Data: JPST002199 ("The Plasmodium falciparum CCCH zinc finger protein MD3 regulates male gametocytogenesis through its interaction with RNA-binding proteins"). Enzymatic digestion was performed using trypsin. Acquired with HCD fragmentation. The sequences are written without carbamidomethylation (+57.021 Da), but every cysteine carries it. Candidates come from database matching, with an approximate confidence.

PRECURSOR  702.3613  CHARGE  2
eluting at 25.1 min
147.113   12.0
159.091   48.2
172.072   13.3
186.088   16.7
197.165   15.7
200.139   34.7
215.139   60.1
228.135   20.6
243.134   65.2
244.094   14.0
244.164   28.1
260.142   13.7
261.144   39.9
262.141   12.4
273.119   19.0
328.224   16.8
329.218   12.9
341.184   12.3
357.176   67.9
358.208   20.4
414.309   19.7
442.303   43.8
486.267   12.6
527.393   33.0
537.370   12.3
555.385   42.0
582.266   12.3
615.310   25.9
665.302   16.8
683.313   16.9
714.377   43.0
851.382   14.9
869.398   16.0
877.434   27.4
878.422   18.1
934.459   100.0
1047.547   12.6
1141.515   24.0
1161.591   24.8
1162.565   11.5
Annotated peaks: y1 (147.113) | NL-CO internal (200.139) | a2 (215.139) | NL internal (228.135) | b2 (243.134) | EN internal (244.094) | y2 (244.164) | y3-NH3 (341.184) | b3 (357.176) | y3 (358.208) | y4 (486.267) | y5 (615.310) | y6 (714.377) | y7 (877.434) | y8 (934.459) | y9 (1047.547) | y10 (1161.591)
Call: LENLGYVEQNPK
P(correct): 99%
Modifications: none; Molecular formula: C62H98N16O21; Monoisotopic mass: 1402.7092 Da; Error: -0.9 ppm; Explained intensity: 54%; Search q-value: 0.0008; Stretches of unproven order: L1-E2